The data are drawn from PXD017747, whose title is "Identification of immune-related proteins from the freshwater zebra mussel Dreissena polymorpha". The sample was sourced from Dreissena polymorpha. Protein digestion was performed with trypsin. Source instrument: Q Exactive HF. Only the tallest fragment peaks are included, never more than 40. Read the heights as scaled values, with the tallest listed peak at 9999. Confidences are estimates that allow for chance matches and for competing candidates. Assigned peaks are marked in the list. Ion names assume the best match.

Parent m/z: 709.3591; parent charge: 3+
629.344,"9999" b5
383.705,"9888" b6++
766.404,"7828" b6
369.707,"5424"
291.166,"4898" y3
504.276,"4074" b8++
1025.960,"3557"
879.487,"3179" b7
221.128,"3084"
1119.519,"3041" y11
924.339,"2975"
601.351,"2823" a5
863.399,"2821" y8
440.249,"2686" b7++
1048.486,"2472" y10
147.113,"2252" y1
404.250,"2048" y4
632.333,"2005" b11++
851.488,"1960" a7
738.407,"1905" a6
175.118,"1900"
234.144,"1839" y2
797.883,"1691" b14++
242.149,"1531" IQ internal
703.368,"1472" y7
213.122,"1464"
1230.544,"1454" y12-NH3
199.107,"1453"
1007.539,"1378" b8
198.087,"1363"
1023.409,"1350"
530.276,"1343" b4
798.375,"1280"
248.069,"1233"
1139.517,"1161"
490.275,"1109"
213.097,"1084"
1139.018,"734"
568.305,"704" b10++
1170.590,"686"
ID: MREIVHIQAGQC[Carbamidomethyl]GNQIGSK
ID confidence: high
Modifications: carbamidomethylation on C12
Formula: C87H148N30O28S2
Theoretical neutral mass: 2125.0521 Da
Cleavages seen: 14 of 18
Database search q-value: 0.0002
Source protein: Tubulin beta chain (DPMN_082856, A0A9D3Y8V0)
Precursor neutral mass: 2125.055 Da
Residues whose order the peaks leave open: M1-I4, G13-N14